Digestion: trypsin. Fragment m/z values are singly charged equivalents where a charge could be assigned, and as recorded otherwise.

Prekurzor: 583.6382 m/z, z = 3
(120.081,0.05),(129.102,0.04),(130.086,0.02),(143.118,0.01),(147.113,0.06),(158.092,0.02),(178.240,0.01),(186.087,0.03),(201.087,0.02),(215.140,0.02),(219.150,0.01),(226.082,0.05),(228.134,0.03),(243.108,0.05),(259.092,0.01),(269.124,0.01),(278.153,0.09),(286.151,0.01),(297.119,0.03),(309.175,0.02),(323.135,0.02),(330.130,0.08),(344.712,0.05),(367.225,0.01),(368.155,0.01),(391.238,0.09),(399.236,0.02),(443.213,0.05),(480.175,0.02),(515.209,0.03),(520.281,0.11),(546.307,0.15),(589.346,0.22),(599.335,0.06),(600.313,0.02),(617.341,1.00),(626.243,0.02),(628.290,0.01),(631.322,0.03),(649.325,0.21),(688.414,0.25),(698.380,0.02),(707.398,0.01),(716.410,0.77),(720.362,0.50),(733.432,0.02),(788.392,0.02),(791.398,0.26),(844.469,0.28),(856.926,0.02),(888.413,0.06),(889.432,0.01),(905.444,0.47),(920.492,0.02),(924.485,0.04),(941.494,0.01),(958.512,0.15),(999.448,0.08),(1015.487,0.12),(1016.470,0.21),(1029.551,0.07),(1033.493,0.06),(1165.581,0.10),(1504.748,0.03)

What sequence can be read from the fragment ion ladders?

At charge 3+, a precursor m/z of 583.6382 gives a neutral mass of 1747.893 Da.

Take water plus a proton (19.018) as the start and read the y series from the C-terminus:
y1 147.113: +128.095 = K
y2 278.153: +131.040 = M
y3 391.238: +113.085 = L/I
y4 520.281: +129.043 = E
y5 649.325: +129.044 = E
y6 720.362: +71.037 = A
y7 791.398: +71.036 = A
y8 905.444: +114.046 = N
y9 1033.493: +128.049 = Q
The whole peptide (MH+) lies 715.41 above the last y ion, matching residues left unassigned

b series, N-terminal residue first, counted from a proton (1.007):
b2 286.151: +285.144 = a gap, perhaps E + R, or V + W
b3 399.236: +113.085 = L/I
b4 546.307: +147.071 = F
b5 617.341: +71.034 = A
b6 716.410: +99.069 = V
b7 844.469: +128.059 = Q
b8 958.512: +114.043 = N
b9 1029.551: +71.039 = A

Combined: <285.144>LFAVQNAAEELMK. These steps give only the mass of each gap. L stands for leucine or isoleucine, which have the same mass.

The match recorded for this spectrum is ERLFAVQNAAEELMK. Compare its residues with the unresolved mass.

285.144 Da is ER, whose residues add up to 285.144.
The peptide's calculated mass is 1747.893 Da.

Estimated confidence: 99%
Labelled peaks: 617.341 (b5) | 716.410 (b6) | 720.362 (y6) | 905.444 (y8) | 844.469 (b7) | 791.398 (y7) | 688.414 (a6) | 589.346 (a5) | 1016.470 (y9-NH3) | 649.325 (y5) | 958.512 (b8) | 546.307 (b4) | 1015.487 (y9-H2O) | 520.281 (y4) | 391.238 (y3) | 278.153 (y2) | 330.130 (int(AEE)) | 1029.551 (b9) | 888.413 (y8-NH3) | 147.113 (y1) | 1033.493 (y9) | 599.335 (b5-H2O) | 243.108 (int(QN)) | 120.081 (imm F) | 443.213 (int(AEEL)) | 129.102 (y1-H2O) | 186.087 (int(NA)) | 228.134 (int(VQ)) | 158.092 (int(NA-CO)) | 309.175 (b5++) | 130.086 (y1-NH3) | 201.087 (int(AE)) | 600.313 (b5-NH3) | 399.236 (b3) | 259.092 (int(EE)) | 941.494 (b8-NH3) | 286.151 (b2) | 269.124 (b2-NH3)